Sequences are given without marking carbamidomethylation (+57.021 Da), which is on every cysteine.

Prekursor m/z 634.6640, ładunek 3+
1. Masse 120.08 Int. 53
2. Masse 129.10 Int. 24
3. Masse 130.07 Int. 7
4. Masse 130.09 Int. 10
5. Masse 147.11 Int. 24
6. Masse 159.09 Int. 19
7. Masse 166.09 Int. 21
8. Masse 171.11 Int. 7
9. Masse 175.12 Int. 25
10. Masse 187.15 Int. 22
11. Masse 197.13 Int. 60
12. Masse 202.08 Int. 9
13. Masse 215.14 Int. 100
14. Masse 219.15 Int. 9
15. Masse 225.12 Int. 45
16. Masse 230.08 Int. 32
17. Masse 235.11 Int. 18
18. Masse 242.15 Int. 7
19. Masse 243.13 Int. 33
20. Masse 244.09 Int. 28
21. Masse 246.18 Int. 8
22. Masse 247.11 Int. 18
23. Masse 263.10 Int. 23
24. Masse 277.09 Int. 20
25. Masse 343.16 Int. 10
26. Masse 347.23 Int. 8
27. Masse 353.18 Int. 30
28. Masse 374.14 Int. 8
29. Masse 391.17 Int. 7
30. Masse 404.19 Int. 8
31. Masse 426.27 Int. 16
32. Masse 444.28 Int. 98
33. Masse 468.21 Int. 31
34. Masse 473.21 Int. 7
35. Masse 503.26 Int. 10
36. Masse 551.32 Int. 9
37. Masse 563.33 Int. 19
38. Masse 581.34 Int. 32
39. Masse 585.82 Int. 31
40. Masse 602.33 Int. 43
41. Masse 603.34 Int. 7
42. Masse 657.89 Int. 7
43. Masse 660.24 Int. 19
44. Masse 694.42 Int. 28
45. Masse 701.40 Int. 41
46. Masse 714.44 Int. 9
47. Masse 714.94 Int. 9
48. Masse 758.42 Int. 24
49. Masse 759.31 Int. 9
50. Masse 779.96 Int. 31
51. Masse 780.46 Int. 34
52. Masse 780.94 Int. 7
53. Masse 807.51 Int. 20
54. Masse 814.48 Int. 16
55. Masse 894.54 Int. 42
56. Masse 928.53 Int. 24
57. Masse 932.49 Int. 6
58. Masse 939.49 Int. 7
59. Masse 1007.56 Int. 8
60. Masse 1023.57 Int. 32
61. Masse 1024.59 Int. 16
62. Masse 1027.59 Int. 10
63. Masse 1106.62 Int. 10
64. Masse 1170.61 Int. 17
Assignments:
- 147.11: y1
- 246.18: y2
- 347.23: y3
- 444.28: y4
- 581.34: y5
- 694.42: y6
- 807.51: y7
- 894.54: y8
- 1023.57: y9
- 1170.61: y10
- 585.82: y10(2+)
- 243.13: b2
- 129.10: y1-H2O
- 130.09: y1-NH3
- 426.27: y4-H2O
- 563.33: y5-H2O
- 1106.62: y10-CH4SO
- 225.12: b2-H2O
- 353.18: b3-H2O
- 468.21: b4-H2O
- 215.14: a2
- 235.11: internal-DF-CO
- 242.15: internal-LQ
- 244.09: internal-QD
- 247.11: internal-VM(+15.99)
- 263.10: internal-DF
- 277.09: internal-M(+15.99)E
- 391.17: internal-QDF
- 120.08: immonium F
ID: ELQDFVM(+15.99)ESIIHPTVK (almost certain)
PTMs: oxidation on M7; Elemental formula: C85H136N20O27S; Calculated mass: 1900.9605 Da; Precursor mass error: +5.1 ppm; Matched intensity: 59%; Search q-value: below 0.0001

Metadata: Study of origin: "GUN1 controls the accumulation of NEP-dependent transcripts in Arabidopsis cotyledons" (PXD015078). Source species: Arabidopsis thaliana. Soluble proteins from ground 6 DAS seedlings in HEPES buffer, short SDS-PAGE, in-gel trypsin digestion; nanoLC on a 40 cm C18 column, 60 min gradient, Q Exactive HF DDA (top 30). Experimental condition: strain: Col-0; genotype: wild type; material: seedlings (cotyledons); treatment: lincomycin; time: 6 days after sowing; extract: soluble protein fraction. Protein cleavage by trypsin.